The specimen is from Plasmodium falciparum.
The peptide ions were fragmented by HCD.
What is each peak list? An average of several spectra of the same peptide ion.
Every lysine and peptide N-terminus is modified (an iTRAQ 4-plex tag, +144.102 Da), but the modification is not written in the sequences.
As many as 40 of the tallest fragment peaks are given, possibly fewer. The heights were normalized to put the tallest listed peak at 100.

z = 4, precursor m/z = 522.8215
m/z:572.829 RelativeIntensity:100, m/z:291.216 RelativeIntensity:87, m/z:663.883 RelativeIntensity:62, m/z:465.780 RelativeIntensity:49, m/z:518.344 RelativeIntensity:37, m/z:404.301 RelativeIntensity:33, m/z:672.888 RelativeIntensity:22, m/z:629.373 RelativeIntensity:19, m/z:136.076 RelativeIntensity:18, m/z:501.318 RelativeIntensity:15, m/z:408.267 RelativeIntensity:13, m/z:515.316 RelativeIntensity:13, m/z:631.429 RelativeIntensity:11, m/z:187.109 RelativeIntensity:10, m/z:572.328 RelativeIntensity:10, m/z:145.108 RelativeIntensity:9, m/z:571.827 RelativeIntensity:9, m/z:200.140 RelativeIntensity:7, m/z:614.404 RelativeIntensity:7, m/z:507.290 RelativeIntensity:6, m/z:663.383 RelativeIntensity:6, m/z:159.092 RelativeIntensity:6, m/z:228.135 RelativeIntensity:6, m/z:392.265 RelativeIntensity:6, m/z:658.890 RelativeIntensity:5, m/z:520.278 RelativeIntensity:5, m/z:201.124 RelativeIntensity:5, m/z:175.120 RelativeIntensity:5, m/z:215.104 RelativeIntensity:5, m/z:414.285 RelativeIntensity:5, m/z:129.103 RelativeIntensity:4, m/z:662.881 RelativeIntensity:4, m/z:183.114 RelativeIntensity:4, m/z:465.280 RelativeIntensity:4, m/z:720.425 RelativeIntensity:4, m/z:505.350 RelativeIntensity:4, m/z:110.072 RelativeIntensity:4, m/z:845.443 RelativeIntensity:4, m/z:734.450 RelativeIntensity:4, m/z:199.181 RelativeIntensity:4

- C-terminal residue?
  K, that is, lysine.

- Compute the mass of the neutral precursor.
  2087.257 Da, calculated as (m/z − 1.00728) × 4.

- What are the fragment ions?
  291.22 [y1 +K], 404.30 [y2 +I], 518.34 [y3 +N], 631.43 [y4 +L], 408.27 [b5 2+], 465.78 [b6 2+ +D], 515.32 [b7 2+ +V], 572.83 [b8 2+ +D], 629.37 [b9 2+ +L], 672.89 [b10 2+ +S], 501.32 [y3-NH3], 614.40 [y4-NH3], 663.88 [b10-H2O 2+], 720.43 [b11-H2O 2+], 183.11 [internal-LS-H2O], 187.11 [internal-DV-CO], 200.14 [internal-LN-CO], 201.12 [internal-LS], 215.10 [internal-DV], 228.14 [internal-LN], 145.11 [tag ion]

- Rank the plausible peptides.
  GLLKDDVDLSLLNIK
Confidence in the match: 0.99

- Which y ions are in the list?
  y1, y2, y3 and y4.

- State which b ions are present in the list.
  b5, b6, b7, b8, b9 and b10.

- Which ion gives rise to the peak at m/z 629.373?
  m/z 629.373 is due to b9 2+, that is, the first 9 residues (GLLKDDVDL), charge 2+.